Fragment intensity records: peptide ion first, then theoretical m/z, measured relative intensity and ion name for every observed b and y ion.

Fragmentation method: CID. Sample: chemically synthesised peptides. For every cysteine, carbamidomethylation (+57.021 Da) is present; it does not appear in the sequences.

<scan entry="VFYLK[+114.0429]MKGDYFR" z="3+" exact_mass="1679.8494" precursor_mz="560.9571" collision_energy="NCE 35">
<productMz>717.864 636.332 791.398 657.299 247.144 579.790 541.297 512.786 523.292 410.207 458.721 393.201 485.251 896.470 598.810 765.429 243.129 600.278</productMz>
<rel_int>999 200 170 160 110 100 80 70 60 40 40 30 30 30 20 20 10 10</rel_int>
<ion>"y10++" "y9++" "y11++" "y5+" "b2+" "y8++" "b8++" "b7++" "b4+" "b3+" "y7++" "y6++" "y3+" "b6+" "b9++" "b5+" "y3++" "y4+"</ion>
</scan>

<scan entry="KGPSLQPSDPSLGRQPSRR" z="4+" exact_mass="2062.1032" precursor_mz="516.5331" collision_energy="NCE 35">
<productMz>385.223 577.331 578.304 485.289 726.887 910.463 645.677 611.351 484.927 528.805 423.565 428.747 483.293 634.845 626.670 678.361 504.261 594.319 175.119 455.735</productMz>
<rel_int>999 210 190 170 170 150 100 90 70 60 40 40 40 40 30 30 20 20 10 10</rel_int>
<ion>"y10+++" "y10++" "b17+++" "y8++" "y13++" "b9+" "y18+++" "b6+" "y13+++" "y9++" "y11+++" "y7++" "b5+" "y11++" "y17+++" "y12++" "b10++" "y16+++" "y1+" "b9++"</ion>
</scan>

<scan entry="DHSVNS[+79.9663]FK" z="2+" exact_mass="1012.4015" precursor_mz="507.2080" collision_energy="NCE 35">
<productMz>449.695 253.093 761.323 294.181 461.180 674.291 340.125 434.155 439.194 553.237 575.223 867.303 147.113 288.115 277.122 381.165</productMz>
<rel_int>999 230 200 80 60 60 30 30 30 30 30 30 20 20 10 10</rel_int>
<ion>"y7++" "b2+" "y6+" "y2+" "y3+" "y5+" "b3+" "b7++" "b4+" "b5+" "y4+" "b7+" "y1+" "y4++" "b5++" "y6++"</ion>
</scan>

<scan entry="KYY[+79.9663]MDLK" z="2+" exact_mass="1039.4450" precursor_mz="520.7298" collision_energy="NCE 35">
<productMz>781.263 260.197 912.357 894.347 749.294 375.224 391.135 456.682 506.264 666.236</productMz>
<rel_int>999 539 190 90 40 20 20 20 20 10</rel_int>
<ion>"b5+" "y2+" "y6+" "b6+" "y5+" "y3+" "b5++" "y6++" "y4+" "b4+"</ion>
</scan>

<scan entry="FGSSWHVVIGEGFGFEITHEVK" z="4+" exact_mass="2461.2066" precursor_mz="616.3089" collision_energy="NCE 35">
<productMz>772.708 753.380 725.354 781.896 831.430 724.369 695.358 726.414 632.322 696.843 880.965 521.600 633.332 900.436 428.232 205.097 450.722 507.264 530.277 702.299 246.181 401.188 855.457 949.494 351.653 363.711 483.905 512.283 565.241 600.296 730.852 801.368 1013.520 1059.547 292.129 375.224 379.161 739.685 804.386 1109.024</productMz>
<rel_int>999 709 539 440 270 130 120 120 110 100 90 70 70 60 50 40 40 40 40 40 30 30 30 30 20 20 20 20 20 20 20 20 20 20 10 10 10 10 10 10</rel_int>
<ion>"b21+++" "y20+++" "y13++" "y14++" "y15++" "y19+++" "y18+++" "y6+" "y11++" "y12++" "y16++" "y14+++" "y17+++" "b8+" "y7++" "b2+" "b8++" "b9++" "y9++" "b6+" "y2+" "b7++" "y7+" "y17++" "b6++" "y6++" "y13+++" "y4+" "b5+" "b11++" "b14++" "b7+" "b9+" "y9+" "b3+" "y3+" "b4+" "b20+++" "b15++" "b20++"</ion>
</scan>

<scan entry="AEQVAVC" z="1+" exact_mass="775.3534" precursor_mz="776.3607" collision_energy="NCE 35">
<productMz>598.320 499.251 428.214 329.146 576.281 349.154 448.222 278.117</productMz>
<rel_int>999 270 70 50 30 20 20 10</rel_int>
<ion>"b6+" "b5+" "b4+" "b3+" "y5+" "y3+" "y4+" "y2+"</ion>
</scan>

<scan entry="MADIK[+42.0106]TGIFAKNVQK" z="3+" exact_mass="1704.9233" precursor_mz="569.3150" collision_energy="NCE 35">
<productMz>752.430 787.949 638.375 553.322 694.917 318.112 203.085 502.798 780.416 431.196 601.301 417.745 488.283 687.415</productMz>
<rel_int>999 579 290 170 150 60 50 30 30 20 20 10 10 10</rel_int>
<ion>"y13++" "y14++" "y11++" "y10++" "y12++" "b3+" "b2+" "y9++" "b14++" "b4+" "b5+" "y7++" "y4+" "y6+"</ion>
</scan>

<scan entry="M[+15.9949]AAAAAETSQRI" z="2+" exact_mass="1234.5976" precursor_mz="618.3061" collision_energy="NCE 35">
<productMz>552.759 503.294 733.384 804.421 604.341 432.191 875.458 632.271 416.262 544.788 946.495 948.409 288.203 361.154 290.117 820.351 509.270 219.080 1104.510</productMz>
<rel_int>999 360 340 250 180 170 130 110 90 80 80 70 60 60 50 40 30 20 10</rel_int>
<ion>"b11++" "y4+" "y6+" "y7+" "y5+" "b5+" "y8+" "b7+" "y3+" "y11++" "y9+" "b10+" "y2+" "b4+" "b3+" "b9+" "y10++" "b2+" "b11+"</ion>
</scan>

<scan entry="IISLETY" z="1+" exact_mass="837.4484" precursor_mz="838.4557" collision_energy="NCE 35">
<productMz>657.382 556.334 612.288 525.255 427.292 314.207 412.171 283.129 725.372</productMz>
<rel_int>999 729 340 110 100 80 70 60 40</rel_int>
<ion>"b6+" "b5+" "y5+" "y4+" "b4+" "b3+" "y3+" "y2+" "y6+"</ion>
</scan>

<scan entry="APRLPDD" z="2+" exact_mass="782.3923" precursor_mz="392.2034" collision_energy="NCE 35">
<productMz>325.198 356.685 650.362 438.282 346.124 615.310 268.171 134.045 712.362 459.209 535.335 249.072 169.097</productMz>
<rel_int>999 799 619 609 360 190 150 140 90 70 50 40 30</rel_int>
<ion>"b3+" "y6++" "b6+" "b4+" "y3+" "y5+" "b5++" "y1+" "y6+" "y4+" "b5+" "y2+" "b2+"</ion>
</scan>

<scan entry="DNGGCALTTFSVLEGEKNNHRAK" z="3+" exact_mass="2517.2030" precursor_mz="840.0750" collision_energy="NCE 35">
<productMz>915.977 1008.037 972.518 1145.074 1116.563 865.453 1088.052 814.929 1186.556 741.395 1072.987 688.272 527.281 739.396 344.120 504.151 575.188 648.344 697.879 789.320 867.491 890.367 1037.436 1053.555 370.202 498.770 511.310 591.802 625.353 947.436 996.533 1004.457 1124.468 1151.037 1182.597 1336.620</productMz>
<rel_int>999 749 689 549 300 260 180 140 110 100 60 50 40 40 30 30 30 30 30 30 30 30 30 30 20 20 20 20 20 20 20 20 20 10 10 10</rel_int>
<ion>"y16++" "y18++" "y17++" "y21++" "y20++" "y15++" "y19++" "y14++" "b22++" "y13++" "b20++" "b7+" "y9++" "y6+" "b4+" "b5+" "b6+" "y11++" "y12++" "b8+" "y7+" "b9+" "b10+" "y9+" "y6++" "y8++" "y4+" "y10++" "y5+" "b18++" "y8+" "b19++" "b11+" "b21++" "y10+" "b13+"</ion>
</scan>